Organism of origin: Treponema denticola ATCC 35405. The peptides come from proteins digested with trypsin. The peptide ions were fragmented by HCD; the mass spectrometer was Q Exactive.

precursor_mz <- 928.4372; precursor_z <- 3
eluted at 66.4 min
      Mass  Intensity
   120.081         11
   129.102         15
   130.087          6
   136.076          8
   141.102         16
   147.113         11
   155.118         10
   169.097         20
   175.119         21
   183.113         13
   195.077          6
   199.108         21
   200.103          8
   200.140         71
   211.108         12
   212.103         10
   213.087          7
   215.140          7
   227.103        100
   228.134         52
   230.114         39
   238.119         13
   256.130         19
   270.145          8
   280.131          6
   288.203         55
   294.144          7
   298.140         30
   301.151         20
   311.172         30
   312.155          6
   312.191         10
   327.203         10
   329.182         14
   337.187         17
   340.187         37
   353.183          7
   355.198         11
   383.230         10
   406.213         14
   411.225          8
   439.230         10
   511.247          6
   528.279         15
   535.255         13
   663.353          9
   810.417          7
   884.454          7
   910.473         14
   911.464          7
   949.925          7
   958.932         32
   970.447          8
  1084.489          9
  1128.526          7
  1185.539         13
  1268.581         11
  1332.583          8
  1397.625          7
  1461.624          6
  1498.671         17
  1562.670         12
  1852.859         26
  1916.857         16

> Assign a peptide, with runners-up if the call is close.
NLTQAPEIPASVTEM[Oxidation]TNC[Carbamidomethyl]FKEC[Carbamidomethyl]VK
Estimated probability: 0.99

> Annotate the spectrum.
120.081 immonium F | 129.102 y1-H2O | 130.087 y1-NH3 | 147.113 y1 | 200.140 a2 | 211.108 b2-NH3 | 228.134 b2 | 238.119 PAS-H2O internal | 256.130 PAS internal | 280.131 APE-H2O internal | 298.140 APE internal | 301.151 TQA internal | 311.172 b3-H2O | 312.155 b3-NH3 | 329.182 b3 | 340.187 PEI internal | 355.198 PASV internal | 406.213 y3 | 411.225 APEI internal | 439.230 b4-H2O | 511.247 b5-NH3 | 528.279 b5 | 535.255 y4 | 663.353 y5 | 810.417 y6 | 949.925 y16-H2O(2+) | 958.932 y16(2+) | 970.447 y7 | 1084.489 y8 | 1128.526 y19(2+) | 1185.539 y9 | 1268.581 y10-CH4SO | 1332.583 y10 | 1397.625 y11-CH4SO | 1461.624 y11 | 1498.671 y12-CH4SO | 1562.670 y12 | 1852.859 y16-CH4SO | 1916.857 y16

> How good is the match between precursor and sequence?
Theory gives m/z 928.4398; the error is then -2.8 ppm.

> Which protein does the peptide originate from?
Surface antigen, putative (TDE_2735, Q73J41), residues 331 to 354.

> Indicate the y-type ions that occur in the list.
y1, y3, y4, y5, y6, y7, y8, y9, y10, y11, y12, y16 and y19.

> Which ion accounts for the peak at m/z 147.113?
mz=147.113; ion=y1; description=the last residue (K), charge 1+